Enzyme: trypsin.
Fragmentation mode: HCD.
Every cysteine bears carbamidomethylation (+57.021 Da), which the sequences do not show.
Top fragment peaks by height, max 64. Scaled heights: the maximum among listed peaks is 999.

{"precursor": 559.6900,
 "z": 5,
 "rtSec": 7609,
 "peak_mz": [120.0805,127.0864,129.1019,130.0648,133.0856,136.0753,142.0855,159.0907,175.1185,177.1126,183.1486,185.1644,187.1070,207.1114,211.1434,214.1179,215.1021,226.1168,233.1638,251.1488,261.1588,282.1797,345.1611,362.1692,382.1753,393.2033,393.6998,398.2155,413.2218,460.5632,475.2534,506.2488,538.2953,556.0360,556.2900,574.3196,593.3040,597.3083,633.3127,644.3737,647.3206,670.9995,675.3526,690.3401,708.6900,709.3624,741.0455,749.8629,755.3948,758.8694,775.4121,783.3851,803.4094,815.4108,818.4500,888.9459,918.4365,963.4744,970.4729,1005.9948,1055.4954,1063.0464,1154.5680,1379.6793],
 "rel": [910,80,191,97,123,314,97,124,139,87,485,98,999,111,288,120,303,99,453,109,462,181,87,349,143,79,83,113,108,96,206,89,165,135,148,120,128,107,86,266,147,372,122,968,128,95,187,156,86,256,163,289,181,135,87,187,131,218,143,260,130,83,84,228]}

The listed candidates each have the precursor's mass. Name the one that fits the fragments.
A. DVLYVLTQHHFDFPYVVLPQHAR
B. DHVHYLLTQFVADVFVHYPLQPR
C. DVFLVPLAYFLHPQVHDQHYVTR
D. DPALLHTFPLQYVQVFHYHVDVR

Option C, DVFLVPLAYFLHPQVHDQHYVTR. Series b and y, matched ions: 2 for A, 1 for B, 24 for C and 1 for D.

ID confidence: fairly confident, 90%
What each peak is: {"187.1070": "a2", "690.3401": "y11++", "120.0805": "imm(F)", "183.1486": "internal-PL-CO", "261.1588": "internal-FL", "233.1638": "internal-FL-CO", "670.9995": "y16+++", "362.1692": "b3", "136.0753": "imm(Y)", "215.1021": "b2", "211.1434": "internal-PL", "1005.9948": "y16++", "758.8694": "y12++", "1379.6793": "y11", "475.2534": "b4", "888.9459": "y14++", "741.0455": "y18+++", "282.1797": "internal-PLA", "803.4094": "y6", "538.2953": "y4", "749.8629": "y12-H2O++", "556.2900": "precursor-NH3^5", "647.3206": "y15+++", "382.1753": "internal-AYF", "970.4729": "y15++", "175.1185": "y1", "815.4108": "y13++", "918.4365": "y7", "1055.4954": "y8", "708.6900": "y17+++", "675.3526": "y5", "574.3196": "b5", "398.2155": "internal-FLH", "251.1488": "internal-LH", "226.1168": "internal-PQ", "460.5632": "y11+++", "506.2488": "y12+++", "1154.5680": "y9", "393.6998": "y6-NH3++", "393.2033": "y6-H2O++"}